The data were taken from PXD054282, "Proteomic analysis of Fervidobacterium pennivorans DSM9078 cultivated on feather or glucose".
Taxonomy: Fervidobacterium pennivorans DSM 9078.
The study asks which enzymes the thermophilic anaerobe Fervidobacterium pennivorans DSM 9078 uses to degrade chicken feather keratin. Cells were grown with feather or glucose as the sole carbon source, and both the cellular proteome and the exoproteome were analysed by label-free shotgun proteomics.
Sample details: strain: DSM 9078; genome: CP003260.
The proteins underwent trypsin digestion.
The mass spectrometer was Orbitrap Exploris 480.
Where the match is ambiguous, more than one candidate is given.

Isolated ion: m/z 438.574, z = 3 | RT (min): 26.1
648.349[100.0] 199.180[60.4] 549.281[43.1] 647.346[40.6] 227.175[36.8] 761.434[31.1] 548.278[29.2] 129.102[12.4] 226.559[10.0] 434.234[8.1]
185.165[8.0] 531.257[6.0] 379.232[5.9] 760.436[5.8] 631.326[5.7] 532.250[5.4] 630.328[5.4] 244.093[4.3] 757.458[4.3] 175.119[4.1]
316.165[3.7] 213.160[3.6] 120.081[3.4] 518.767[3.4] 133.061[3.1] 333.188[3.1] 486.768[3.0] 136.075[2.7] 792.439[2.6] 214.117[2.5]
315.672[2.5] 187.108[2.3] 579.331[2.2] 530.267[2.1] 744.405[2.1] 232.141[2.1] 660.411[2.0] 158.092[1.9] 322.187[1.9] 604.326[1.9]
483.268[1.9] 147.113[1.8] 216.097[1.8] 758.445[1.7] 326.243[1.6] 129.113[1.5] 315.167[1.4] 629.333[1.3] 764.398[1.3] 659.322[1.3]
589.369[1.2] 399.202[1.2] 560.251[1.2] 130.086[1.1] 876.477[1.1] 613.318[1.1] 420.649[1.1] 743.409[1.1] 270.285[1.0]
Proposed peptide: DQVDVPASNLKK
Probability correct: 90%
Next best: -
Mods: none
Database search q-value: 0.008
Protein's organism: Fervidobacterium pennivorans
Fragment ions:
648.349[100.0](?) 199.180[60.4](?) 549.281[43.1](?) 647.346[40.6](?) 227.175[36.8](?) 761.434[31.1](?) 548.278[29.2](?) 129.102[12.4](y1-H2O) 226.559[10.0](?) 434.234[8.1](?)
185.165[8.0](?) 531.257[6.0](?) 379.232[5.9](y7²⁺) 760.436[5.8](?) 631.326[5.7](?) 532.250[5.4](?) 630.328[5.4](?) 244.093[4.3](b2) 757.458[4.3](y7) 175.119[4.1](?)
316.165[3.7](?) 213.160[3.6](?) 120.081[3.4](?) 518.767[3.4](?) 133.061[3.1](?) 333.188[3.1](?) 486.768[3.0](?) 136.075[2.7](?) 792.439[2.6](?) 214.117[2.5](?)
315.672[2.5](?) 187.108[2.3](?) 579.331[2.2](?) 530.267[2.1](?) 744.405[2.1](?) 232.141[2.1](?) 660.411[2.0](y6) 158.092[1.9](?) 322.187[1.9](?) 604.326[1.9](?)
483.268[1.9](?) 147.113[1.8](y1) 216.097[1.8](a2) 758.445[1.7](?) 326.243[1.6](?) 129.113[1.5](?) 315.167[1.4](a3) 629.333[1.3](?) 764.398[1.3](?) 659.322[1.3](?)
589.369[1.2](y5) 399.202[1.2](?) 560.251[1.2](?) 130.086[1.1](y1-NH3) 876.477[1.1](?) 613.318[1.1](?) 420.649[1.1](?) 743.409[1.1](?) 270.285[1.0](?)